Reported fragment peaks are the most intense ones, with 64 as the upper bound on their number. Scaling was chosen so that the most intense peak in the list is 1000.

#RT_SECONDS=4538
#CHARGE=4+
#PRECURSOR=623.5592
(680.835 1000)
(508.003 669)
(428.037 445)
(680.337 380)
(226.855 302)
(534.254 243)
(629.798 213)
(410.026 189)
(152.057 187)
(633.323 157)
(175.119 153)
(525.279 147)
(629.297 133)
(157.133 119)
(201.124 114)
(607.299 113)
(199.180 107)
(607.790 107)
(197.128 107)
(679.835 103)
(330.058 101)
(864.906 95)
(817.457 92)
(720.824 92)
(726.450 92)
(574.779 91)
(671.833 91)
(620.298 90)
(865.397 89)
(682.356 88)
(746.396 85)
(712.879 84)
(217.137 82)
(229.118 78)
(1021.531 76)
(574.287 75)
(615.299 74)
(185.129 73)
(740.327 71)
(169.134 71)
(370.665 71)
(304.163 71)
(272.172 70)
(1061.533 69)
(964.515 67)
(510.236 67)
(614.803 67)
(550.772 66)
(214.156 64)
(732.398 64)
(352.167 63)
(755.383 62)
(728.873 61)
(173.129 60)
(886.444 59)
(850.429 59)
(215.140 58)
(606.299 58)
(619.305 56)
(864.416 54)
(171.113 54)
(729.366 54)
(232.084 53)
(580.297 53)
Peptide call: QINNHNANEAINHGFALVTEER
Posterior probability: 99%
Alternatives: none close
Modified residues: none | Calculated mass: 2490.2000 Da | Mass error: +3.1 ppm | Explained intensity: 21% | Source protein: Galactose/methyl galactoside import ATP-binding protein MglA (mglA, P0AAG8) | Location: 326-347 | Protein's organism: Escherichia coli
Identified fragments: y1 at 175.119, y2 at 304.163, y4 at 534.254, y5 at 633.323, y6 at 746.396, y7 at 817.457, y8 at 964.515, y9 at 1021.531, y13(2+) at 728.873, y15(2+) at 850.429, b5 at 607.299, b17(3+) at 620.298, y5-H2O at 615.299, y6-NH3 at 729.366, b6-H2O(2+) at 352.167, b16-H2O(2+) at 864.416, b16-NH3(2+) at 864.906, a2 at 214.156, prec-NH3(4+) at 619.305

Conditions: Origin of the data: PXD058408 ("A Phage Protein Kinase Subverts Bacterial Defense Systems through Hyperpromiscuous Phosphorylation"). The sample analysed here came from Escherichia coli. Experimental condition: material: cells. Protease: trypsin. Fragmentation was done with HCD.